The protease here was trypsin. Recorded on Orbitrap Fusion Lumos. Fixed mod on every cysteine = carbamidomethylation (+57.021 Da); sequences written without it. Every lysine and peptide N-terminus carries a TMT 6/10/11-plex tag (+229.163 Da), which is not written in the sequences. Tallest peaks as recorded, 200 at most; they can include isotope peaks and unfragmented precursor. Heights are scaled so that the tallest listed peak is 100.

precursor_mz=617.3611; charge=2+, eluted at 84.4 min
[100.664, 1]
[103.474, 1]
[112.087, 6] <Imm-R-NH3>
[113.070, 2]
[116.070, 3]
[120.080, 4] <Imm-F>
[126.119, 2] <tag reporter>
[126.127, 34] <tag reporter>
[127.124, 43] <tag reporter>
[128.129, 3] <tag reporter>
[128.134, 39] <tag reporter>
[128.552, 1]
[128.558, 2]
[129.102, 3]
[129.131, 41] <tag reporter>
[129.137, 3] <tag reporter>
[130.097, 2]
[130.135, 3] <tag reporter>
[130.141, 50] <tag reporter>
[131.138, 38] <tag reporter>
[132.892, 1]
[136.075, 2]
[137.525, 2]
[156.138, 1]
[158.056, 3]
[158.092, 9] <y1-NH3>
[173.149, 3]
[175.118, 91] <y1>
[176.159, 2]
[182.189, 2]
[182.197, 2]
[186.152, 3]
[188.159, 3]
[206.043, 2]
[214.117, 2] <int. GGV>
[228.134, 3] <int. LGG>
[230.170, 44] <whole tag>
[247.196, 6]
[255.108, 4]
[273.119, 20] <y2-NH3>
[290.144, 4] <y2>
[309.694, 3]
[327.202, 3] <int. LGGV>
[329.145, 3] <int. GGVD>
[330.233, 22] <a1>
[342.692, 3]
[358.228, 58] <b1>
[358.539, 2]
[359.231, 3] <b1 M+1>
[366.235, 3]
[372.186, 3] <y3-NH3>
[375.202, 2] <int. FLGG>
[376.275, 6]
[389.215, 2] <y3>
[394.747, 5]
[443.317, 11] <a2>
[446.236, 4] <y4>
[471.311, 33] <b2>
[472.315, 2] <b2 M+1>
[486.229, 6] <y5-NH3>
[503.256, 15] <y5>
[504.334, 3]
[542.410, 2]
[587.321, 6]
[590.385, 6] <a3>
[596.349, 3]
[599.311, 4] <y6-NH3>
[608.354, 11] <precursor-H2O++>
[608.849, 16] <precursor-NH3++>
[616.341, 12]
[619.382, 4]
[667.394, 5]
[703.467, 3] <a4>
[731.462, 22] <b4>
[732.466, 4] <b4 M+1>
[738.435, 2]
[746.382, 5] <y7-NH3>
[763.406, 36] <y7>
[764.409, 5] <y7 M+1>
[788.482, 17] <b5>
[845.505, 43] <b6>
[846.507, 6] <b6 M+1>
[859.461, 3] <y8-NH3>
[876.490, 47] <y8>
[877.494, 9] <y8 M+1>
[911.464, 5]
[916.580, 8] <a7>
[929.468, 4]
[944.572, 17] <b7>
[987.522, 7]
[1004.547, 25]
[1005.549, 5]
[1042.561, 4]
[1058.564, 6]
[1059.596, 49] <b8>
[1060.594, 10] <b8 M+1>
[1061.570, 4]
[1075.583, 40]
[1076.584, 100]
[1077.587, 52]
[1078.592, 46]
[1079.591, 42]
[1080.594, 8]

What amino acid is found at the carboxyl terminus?
That is arginine (R).

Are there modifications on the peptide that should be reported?
Negative.

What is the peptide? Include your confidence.
QIFLGGVDR [very high, 99%]

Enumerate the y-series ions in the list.
y1, y2, y3, y4, y5, y7 and y8.